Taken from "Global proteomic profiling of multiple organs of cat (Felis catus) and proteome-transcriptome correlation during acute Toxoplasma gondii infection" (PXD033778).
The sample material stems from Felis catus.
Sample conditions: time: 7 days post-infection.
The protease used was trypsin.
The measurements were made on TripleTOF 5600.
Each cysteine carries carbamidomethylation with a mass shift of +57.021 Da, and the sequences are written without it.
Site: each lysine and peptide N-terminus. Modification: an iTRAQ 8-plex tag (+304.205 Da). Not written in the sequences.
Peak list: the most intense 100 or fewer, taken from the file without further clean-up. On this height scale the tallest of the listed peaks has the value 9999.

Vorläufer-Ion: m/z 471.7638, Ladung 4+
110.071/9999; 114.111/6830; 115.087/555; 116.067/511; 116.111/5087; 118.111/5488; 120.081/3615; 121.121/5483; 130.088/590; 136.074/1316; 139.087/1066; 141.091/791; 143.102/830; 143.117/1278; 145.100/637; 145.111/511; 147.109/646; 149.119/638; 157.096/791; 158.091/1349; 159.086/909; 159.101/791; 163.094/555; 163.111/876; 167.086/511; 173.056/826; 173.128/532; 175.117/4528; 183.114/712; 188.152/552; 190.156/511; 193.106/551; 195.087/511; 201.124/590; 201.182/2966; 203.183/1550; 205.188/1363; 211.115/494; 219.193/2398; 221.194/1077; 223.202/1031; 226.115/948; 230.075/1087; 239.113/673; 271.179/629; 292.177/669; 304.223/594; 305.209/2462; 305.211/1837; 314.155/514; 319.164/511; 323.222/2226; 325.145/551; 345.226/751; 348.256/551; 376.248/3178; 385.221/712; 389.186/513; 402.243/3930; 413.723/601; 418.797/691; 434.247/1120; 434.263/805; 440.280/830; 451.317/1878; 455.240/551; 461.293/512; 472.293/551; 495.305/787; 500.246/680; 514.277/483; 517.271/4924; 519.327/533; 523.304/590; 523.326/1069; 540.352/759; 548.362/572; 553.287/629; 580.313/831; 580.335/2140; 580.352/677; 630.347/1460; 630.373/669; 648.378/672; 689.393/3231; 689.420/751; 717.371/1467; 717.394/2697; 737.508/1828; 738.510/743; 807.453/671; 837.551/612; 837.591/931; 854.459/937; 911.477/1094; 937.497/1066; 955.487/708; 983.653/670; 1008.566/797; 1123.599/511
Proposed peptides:
#1 AFGHHTVSLLDGGLR 99%
PTMs: only the fixed ones; Chemical formula: C77[13C]7H134N25[15N]O23; Monoisotopic mass: 1883.0320 Da; Bond coverage: 11 of 14; Neutral mass: 1883.026 Da; Stretches of unproven order: V7-L9, G13-L14
Marked peaks:
175.117 → y1
345.226 → y3
402.243 → y4
517.271 → y5
630.347 → y6
376.248 → b1
523.326 → b2
580.335 → b3
717.394 → b4
854.459 → b5
955.487 → b6
158.091 → y1-NH3
271.179 → y2-NH3
385.221 → y4-NH3
500.246 → y5-NH3
937.497 → b6-H2O
1123.599 → b8-H2O
348.256 → a1
230.075 → DGG internal
110.071 → Imm-H
305.211 → intact tag
114.111 → reporter ion
116.111 → reporter ion
118.111 → reporter ion
121.121 → reporter ion